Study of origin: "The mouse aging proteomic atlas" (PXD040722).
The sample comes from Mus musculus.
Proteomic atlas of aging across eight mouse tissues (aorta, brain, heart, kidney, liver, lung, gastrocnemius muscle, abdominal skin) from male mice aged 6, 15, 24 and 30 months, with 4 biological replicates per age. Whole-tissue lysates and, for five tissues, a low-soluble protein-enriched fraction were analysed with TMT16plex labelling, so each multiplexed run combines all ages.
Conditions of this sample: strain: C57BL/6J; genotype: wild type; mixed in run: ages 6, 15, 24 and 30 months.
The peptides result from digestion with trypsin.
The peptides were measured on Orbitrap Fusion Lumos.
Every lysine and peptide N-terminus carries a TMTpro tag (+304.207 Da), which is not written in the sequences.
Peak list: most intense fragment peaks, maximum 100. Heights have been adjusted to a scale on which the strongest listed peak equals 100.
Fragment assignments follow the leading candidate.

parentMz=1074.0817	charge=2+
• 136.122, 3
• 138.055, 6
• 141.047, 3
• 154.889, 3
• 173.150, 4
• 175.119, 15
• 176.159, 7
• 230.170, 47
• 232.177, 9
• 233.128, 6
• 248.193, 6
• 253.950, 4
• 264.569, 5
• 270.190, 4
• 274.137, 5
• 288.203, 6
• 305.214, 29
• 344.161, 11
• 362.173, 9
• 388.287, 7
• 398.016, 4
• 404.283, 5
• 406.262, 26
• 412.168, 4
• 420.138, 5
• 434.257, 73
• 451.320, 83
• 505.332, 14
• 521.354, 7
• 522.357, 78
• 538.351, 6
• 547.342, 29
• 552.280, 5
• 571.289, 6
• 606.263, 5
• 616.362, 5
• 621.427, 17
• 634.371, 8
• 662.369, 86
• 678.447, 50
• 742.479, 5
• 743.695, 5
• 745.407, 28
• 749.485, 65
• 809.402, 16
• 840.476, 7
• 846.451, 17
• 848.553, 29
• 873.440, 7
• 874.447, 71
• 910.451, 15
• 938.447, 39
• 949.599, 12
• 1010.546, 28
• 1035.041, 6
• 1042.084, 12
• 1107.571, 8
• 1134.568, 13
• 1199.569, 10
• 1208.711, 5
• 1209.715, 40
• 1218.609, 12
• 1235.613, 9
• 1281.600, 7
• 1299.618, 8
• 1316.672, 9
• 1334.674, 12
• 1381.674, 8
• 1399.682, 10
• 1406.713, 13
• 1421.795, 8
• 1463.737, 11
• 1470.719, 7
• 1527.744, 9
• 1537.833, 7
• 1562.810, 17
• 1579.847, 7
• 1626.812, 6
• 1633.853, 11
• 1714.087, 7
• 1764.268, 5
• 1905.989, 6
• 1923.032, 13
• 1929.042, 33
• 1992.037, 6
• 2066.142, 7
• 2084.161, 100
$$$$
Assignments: y1 (451.320); y2 (522.357); y3 (621.427); y4 (678.447); y5 (749.485); y6 (848.553); y7 (949.599); y9 (1209.715); b1 (434.257); b2 (547.342); b3 (662.369); b4 (809.402); b5 (938.447); b8 (1299.618); y2-NH3 (505.332); y11-CH4SO (1421.795); b4-CH4SO (745.407); b5-CH4SO (874.447); b7-CH4SO (1134.568); b8-CH4SO (1235.613); b8-H2O (1281.600); b9-CH4SO (1334.674); a1 (406.262); a3 (634.371); a5 (910.451); precursor-CH4SO++ (1042.084); int(PYT-H2O) (344.161); int(PYT) (362.173); whole tag (305.214)
Leading candidate: ELDM[Oxidation]EPYTVAGVAK
Probability: 99%
Alternative assignments: nothing close
Modified residues: oxidation on M4
Calculated mass: 2146.1477 Da
Mass error: +0.5 ppm
Backbone bonds with an ion: 12 of 13
Protein match: Ubiquitin carboxyl-terminal hydrolase 9X (Usp9x, P70398)
Location: 1821-1834
Precursor neutral mass: 2146.149 Da
Order not fixed by the main ion series: P6-Y7